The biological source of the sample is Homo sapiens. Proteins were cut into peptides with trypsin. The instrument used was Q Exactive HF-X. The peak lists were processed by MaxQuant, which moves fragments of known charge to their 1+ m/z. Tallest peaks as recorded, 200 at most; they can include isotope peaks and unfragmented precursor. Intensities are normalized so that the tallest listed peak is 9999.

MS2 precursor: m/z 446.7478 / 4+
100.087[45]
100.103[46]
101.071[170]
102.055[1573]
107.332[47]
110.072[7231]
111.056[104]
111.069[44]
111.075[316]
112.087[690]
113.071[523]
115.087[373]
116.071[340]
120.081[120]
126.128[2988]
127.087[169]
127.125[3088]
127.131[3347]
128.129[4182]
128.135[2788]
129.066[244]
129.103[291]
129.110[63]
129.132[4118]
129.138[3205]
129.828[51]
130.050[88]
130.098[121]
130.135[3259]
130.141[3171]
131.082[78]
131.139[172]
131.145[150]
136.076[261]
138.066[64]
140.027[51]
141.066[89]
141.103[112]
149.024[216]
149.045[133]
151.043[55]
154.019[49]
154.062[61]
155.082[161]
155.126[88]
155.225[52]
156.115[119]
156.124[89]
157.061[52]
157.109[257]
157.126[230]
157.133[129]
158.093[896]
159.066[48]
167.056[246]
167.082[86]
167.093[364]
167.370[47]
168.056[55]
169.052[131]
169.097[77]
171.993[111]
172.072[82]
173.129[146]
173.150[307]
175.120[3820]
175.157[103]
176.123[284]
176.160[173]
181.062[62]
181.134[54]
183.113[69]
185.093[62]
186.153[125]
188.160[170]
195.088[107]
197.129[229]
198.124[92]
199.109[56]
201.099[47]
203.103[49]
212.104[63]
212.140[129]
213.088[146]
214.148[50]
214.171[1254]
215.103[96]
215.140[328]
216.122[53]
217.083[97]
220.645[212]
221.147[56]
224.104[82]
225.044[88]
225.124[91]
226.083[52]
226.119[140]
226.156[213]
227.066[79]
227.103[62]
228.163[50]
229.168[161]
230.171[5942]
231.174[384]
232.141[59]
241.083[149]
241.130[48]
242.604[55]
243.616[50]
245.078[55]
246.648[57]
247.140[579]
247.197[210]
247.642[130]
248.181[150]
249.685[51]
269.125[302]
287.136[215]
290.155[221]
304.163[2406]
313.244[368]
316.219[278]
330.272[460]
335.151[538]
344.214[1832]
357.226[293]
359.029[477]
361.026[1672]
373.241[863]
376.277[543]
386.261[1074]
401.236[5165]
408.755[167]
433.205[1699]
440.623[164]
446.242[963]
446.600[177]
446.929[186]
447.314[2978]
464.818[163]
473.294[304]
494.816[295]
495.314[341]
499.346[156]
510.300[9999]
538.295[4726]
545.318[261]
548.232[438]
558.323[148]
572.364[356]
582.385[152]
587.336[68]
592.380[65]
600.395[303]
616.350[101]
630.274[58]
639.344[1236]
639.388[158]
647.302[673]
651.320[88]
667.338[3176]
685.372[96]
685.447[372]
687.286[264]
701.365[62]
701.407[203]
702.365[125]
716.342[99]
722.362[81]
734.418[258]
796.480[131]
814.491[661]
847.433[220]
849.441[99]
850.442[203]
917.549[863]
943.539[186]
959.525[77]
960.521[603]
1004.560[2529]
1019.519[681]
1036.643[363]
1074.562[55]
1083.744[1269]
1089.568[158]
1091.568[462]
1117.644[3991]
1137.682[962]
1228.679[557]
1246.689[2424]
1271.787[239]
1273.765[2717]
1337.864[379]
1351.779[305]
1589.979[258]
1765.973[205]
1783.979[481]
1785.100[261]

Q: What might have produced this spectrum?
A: (+229.16)-NGHEIK(+229.16)VDEER
Conf.: 99%

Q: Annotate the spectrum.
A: 102.06 -> immonium E | 110.07 -> immonium H | 111.08 -> immonium H 13C | 112.09 -> immonium R-NH3 | 126.13 -> reporter | 127.13 -> reporter | 127.13 -> reporter | 128.13 -> reporter | 128.14 -> reporter | 129.13 -> reporter | 129.14 -> reporter | 130.14 -> reporter | 130.14 -> reporter | 131.14 -> reporter | 131.15 -> reporter | 157.11 -> y1-H2O+ | 158.09 -> y1-NH3+ | 167.09 -> internal GH-CO | 175.12 -> y1+ | 176.12 -> y1+ 13C | 195.09 -> internal GH | 215.10 -> internal VD | 217.08 -> internal DE-CO | 227.07 -> internal DE-H2O | 230.17 -> cleaved tag | 231.17 -> cleaved tag 13C | 245.08 -> internal DE | 287.14 -> y2-NH3+ | 304.16 -> y2+ | 316.22 -> a1+ | 344.21 -> b1+ | 373.24 -> a2+ | 401.24 -> b2+ | 433.21 -> y3+ | 510.30 -> a3+ | 538.30 -> b3+ | 548.23 -> y4+ | 572.36 -> internal K(+229.16)VD | 582.39 -> internal EIK(+229.16)-H2O | 600.40 -> internal EIK(+229.16) | 630.27 -> y5-NH3+ | 639.34 -> a4+ | 647.30 -> y5+ | 667.34 -> b4+ | 685.45 -> internal IK(+229.16)VD | 701.41 -> internal K(+229.16)VDE | 1004.56 -> y6+ | 1117.64 -> y7+ | 1137.68 -> b6+ | 1228.68 -> y8-H2O+ | 1246.69 -> y8+ | 1351.78 -> b8+ | 1783.98 -> precursor+

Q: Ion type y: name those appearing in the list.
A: y1, y2, y3, y4, y5, y6, y7 and y8.

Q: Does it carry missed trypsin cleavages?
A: 1: after K6.